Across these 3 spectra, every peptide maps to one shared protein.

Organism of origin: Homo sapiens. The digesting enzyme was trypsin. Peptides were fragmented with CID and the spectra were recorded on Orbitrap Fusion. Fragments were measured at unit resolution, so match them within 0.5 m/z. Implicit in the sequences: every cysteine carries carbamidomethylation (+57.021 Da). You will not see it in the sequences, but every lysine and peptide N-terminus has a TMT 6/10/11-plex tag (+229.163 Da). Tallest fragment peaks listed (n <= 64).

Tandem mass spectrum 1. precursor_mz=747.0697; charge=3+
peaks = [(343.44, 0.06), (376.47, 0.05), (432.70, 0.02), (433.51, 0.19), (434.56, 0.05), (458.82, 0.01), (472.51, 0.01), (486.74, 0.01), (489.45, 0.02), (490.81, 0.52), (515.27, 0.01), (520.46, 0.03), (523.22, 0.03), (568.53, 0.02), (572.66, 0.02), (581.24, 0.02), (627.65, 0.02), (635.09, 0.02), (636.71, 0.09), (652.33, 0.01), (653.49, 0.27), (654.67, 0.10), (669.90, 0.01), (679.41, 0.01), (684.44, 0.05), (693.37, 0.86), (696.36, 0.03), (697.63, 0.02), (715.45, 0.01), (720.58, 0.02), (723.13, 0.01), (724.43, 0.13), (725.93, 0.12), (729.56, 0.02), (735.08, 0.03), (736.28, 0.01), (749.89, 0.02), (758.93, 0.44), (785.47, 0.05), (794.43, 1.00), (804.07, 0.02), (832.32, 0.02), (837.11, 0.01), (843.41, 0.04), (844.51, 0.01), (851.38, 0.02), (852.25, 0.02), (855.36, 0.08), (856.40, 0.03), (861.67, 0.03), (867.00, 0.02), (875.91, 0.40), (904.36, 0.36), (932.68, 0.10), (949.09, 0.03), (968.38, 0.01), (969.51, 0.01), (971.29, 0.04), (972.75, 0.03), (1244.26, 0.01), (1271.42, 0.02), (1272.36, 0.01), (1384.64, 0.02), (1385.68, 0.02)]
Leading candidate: LPQQFQGDQLMAYGGK, near certain, 99%
Assigned peaks:
ion	m/z
y1	376.47
y2	433.51
y3	490.81
y4	653.49
y5	724.43
y6	855.36
y10(2+)	635.09
y15(2+)	949.09
b1	343.44
b4	696.36
b5	843.41
b8(2+)	572.66
b9(2+)	636.71
b10	1384.64
b10(2+)	693.37
b13(2+)	875.91
b14(2+)	904.36
b15(2+)	932.68
y2 13C	434.56
y4 13C	654.67
b5 13C	844.51
y6 13C	856.40
b10 13C	1385.68

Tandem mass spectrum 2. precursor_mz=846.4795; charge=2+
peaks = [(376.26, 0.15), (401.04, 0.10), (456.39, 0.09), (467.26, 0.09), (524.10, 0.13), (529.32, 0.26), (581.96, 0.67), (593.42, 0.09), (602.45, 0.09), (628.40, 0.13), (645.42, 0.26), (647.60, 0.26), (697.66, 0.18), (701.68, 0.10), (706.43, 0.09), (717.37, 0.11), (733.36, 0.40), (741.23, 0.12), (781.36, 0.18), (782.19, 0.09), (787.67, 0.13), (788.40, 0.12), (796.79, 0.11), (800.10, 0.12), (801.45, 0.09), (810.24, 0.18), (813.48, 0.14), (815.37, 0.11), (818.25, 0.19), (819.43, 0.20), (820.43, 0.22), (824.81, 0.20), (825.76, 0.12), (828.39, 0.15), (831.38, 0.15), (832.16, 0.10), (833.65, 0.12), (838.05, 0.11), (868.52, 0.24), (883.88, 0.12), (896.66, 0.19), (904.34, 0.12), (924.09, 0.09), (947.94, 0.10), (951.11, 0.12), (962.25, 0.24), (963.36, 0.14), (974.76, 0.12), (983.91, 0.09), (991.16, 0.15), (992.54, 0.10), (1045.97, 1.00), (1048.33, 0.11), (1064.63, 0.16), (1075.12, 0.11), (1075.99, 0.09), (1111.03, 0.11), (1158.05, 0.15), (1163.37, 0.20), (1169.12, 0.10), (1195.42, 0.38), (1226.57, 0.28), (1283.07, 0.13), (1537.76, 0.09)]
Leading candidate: LADVLYSGLENIR, near certain, 99%
Assigned peaks:
ion	m/z
y7	788.40
y9	1064.63
y10	1163.37
y10(2+)	581.96
b3	529.32
b4	628.40
b5	741.23
b6	904.34
b8	1048.33

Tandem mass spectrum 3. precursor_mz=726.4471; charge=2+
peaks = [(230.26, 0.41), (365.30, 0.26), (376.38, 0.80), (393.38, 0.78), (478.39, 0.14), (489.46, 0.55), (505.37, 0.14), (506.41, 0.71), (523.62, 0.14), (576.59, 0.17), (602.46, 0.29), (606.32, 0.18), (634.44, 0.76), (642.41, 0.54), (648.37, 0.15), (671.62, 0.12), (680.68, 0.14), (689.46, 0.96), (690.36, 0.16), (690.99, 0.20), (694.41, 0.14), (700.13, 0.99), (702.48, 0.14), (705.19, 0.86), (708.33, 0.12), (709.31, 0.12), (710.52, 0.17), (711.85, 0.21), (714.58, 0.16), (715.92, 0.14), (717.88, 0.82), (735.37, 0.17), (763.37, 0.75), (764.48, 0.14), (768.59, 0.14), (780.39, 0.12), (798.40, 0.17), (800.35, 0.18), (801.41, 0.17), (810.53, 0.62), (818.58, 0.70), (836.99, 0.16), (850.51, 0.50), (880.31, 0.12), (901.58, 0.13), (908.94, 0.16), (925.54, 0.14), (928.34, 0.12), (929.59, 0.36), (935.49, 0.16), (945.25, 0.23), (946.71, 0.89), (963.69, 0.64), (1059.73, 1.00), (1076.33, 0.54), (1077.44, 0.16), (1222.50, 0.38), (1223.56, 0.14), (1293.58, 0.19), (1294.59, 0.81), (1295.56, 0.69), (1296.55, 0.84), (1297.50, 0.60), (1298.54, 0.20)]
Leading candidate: YLQESLLK, near certain, 99%
Assigned peaks:
ion	m/z
y1	376.38
y2	489.46
y3	602.46
y4	689.46
y5	818.58
y6	946.71
y7	1059.73
b1	393.38
b2	506.41
b3	634.44
b4	763.37
b5	850.51
b6	963.69
a1	365.30
a2	478.39
a3	606.32
p-H2O(2+)	717.88
y4 13C	690.36
b4 13C	764.48

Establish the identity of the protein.
Laminin subunit alpha-1 (LAMA1, P25391).